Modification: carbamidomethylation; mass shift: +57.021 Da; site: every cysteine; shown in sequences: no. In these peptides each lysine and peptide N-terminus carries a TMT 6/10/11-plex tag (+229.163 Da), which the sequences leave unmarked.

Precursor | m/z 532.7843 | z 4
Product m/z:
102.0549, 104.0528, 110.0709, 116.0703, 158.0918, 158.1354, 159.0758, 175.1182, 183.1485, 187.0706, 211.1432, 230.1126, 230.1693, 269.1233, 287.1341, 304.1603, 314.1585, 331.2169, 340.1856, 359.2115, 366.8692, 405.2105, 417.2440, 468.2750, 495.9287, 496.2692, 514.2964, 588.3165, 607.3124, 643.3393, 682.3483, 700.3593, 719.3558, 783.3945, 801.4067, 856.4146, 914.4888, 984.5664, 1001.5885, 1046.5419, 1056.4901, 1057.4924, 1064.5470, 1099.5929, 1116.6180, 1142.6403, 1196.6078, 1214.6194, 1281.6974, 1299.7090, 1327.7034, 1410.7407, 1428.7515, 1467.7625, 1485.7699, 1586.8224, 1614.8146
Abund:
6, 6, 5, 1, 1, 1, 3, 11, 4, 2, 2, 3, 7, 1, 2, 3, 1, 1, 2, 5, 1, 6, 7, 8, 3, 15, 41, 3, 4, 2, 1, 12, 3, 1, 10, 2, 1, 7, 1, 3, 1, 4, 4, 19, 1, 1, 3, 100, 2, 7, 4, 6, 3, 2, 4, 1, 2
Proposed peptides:
1. EHMKDDITGEPLER [99%]
Monoisotopic mass: 2127.1036 Da | Precursor error: +2.1 ppm | Share of listed intensity explained: 90% | Backbone bonds with an ion: 13 of 13 | Protein's organism: Nematostella vectensis | Residues the ladder does not order: none
Assignments:
102.0549 immonium E
104.0528 immonium M
110.0709 immonium H
158.0918 y1-NH3
159.0758 internal-TG
175.1182 y1
183.1485 internal-PL-CO
187.0706 internal-GE
211.1432 internal-PL
230.1693 intact tag
287.1341 y2-NH3
304.1603 y2
314.1585 b3++
331.2169 a1
340.1856 internal-EPL
359.2115 b1
417.2440 y3
468.2750 a2
495.9287 b9+++
496.2692 b2
514.2964 y4
588.3165 internal-KDD
643.3393 y5
682.3483 y6-H2O
700.3593 y6
719.3558 internal-MKDD
783.3945 y7-H2O
801.4067 y7
914.4888 y8
984.5664 b4
1099.5929 b5
1196.6078 b6-H2O
1214.6194 b6
1299.7090 a7
1327.7034 b7
1410.7407 b8-H2O
1428.7515 b8
1467.7625 b9-H2O
1485.7699 b9
1586.8224 a10
1614.8146 b10

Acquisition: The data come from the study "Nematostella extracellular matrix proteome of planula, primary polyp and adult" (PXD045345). Organism: Nematostella vectensis. The proteins underwent trypsin digestion. Recorded on Q Exactive.